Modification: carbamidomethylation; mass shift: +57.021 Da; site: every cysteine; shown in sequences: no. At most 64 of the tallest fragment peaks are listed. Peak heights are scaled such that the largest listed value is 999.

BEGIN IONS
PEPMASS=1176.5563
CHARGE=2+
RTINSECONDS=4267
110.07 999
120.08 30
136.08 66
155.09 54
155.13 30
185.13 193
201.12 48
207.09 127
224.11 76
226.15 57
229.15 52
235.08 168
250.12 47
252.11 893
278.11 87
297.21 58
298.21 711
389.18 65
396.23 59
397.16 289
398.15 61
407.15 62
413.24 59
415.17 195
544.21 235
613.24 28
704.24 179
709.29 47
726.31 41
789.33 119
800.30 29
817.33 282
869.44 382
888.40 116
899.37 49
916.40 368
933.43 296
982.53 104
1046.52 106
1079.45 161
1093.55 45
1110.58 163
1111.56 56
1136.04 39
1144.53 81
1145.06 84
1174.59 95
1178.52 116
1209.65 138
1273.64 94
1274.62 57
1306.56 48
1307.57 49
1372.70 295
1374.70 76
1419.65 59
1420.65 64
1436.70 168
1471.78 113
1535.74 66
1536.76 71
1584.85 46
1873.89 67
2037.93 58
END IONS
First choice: HNYECLVYVQLPFM(ox)EDLR(+10)
Posterior probability: 98%
Modifications: oxidation on M14 and a heavy SILAC label on R18
Chemical formula: C99[13C]6H156N22[15N]4O31S2
Precursor error: +1.1 ppm
Explained intensity: 83%
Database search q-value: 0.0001
Source protein: X-ray repair cross-complementing protein 5 (XRCC5, P13010)
Organism: Homo sapiens
Observed mass: 2351.098 Da
Order taken from the database: H1-N2, P12-E15
What each peak is: y1 +R(+10) at 185.13; y2 +L at 298.21; y3 +D at 413.24; y7 at 933.43; y8 +L at 1046.52; y9 +Q at 1174.59; y10 +V at 1273.64; y11 +Y at 1436.70; b2 +HN at 252.11; b3 +Y at 415.17; b4 +E at 544.21; b5 +C at 704.24; b6 +L at 817.33; b7 +V at 916.40; b8 +Y at 1079.45; b9 +V at 1178.52; b10 +Q at 1306.56; b11 +L at 1419.65; y7-CH4SO at 869.44; y9-CH4SO at 1110.58; y10-CH4SO at 1209.65; y11-CH4SO at 1372.70; y12-CH4SO at 1471.78; b2-NH3 at 235.08; b3-H2O at 397.16; b3-NH3 at 398.15; b6-NH3 at 800.30; b7-NH3 at 899.37; a2 at 224.11; a6 at 789.33; a7 at 888.40; internal NY-CO at 250.12; internal NY at 278.11; internal NYE at 407.15; H immonium at 110.07; F immonium at 120.08; Y immonium at 136.08; b10 13C at 1307.57; b11 13C at 1420.65

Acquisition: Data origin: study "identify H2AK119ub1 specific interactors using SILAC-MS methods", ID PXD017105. Material from Homo sapiens was analysed. Recorded for this sample: strain: HEK293T; material: nuclear extract pull-down; extract: mononucleosome pull-down, in-gel digest; bait: H2AK119ub1 mononucleosome and unmodified H2A mononucleosome mixed. Enzymatic digestion was performed using trypsin. Spectra from Q Exactive, fragmentation method HCD.